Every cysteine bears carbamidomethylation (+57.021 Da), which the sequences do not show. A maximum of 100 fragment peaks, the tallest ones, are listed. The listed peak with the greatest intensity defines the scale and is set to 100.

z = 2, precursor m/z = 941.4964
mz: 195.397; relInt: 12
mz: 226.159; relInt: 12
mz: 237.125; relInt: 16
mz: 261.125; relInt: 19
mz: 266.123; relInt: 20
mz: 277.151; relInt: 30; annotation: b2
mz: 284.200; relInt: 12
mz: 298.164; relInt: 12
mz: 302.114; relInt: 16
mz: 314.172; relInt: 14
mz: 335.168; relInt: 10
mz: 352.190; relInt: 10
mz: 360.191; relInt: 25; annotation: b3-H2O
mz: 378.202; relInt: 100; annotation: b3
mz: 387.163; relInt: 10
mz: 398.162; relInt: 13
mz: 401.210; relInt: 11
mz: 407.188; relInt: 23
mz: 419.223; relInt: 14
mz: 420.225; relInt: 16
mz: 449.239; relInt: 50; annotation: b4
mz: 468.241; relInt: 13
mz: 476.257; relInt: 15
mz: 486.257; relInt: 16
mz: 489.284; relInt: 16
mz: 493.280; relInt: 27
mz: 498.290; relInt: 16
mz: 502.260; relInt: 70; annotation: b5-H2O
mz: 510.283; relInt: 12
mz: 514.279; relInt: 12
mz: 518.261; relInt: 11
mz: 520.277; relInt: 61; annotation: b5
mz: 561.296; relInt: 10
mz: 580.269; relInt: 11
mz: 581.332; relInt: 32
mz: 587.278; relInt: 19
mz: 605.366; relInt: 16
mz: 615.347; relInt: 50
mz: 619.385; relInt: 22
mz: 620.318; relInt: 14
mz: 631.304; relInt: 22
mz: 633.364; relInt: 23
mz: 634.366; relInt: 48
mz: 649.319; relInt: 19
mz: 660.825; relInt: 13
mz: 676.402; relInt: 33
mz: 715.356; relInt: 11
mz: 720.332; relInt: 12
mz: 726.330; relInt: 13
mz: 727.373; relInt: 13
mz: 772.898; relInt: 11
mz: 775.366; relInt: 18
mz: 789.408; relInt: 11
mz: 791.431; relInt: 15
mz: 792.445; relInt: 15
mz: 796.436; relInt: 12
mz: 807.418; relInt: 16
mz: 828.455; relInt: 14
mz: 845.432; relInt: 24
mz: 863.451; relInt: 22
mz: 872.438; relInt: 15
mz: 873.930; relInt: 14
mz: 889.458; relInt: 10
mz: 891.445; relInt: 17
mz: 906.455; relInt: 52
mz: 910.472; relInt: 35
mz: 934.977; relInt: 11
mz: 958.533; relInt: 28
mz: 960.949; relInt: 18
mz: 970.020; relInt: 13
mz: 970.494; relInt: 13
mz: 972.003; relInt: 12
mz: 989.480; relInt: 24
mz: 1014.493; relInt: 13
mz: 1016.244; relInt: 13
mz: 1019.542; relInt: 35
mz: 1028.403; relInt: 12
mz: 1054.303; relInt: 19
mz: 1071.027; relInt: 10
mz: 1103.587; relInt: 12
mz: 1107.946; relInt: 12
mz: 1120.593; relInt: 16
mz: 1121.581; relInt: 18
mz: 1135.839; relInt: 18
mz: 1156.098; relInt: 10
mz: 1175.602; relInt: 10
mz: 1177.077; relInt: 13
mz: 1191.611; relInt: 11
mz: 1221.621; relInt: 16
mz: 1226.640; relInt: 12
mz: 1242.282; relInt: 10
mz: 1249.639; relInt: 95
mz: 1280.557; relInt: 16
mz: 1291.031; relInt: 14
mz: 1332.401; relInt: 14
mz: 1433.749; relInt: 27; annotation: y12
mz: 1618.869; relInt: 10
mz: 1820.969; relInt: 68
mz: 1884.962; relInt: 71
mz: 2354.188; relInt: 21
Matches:
1. YLTAASYLQM(+15.99)VHIVEK (75%)
Neutral mass: 1880.978 Da

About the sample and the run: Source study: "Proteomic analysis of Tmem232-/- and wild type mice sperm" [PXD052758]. Organism: Mus musculus. The sample: material: sperm from caudal epididymis; time: 8 weeks old; multiplexed genotypes: Tmem232 knockout and wild type. Cleaved with trypsin. Measurements were performed with timsTOF Pro as the instrument. Peaks come from MaxQuant's processed lists, in which most multiply charged fragments are given as 1+.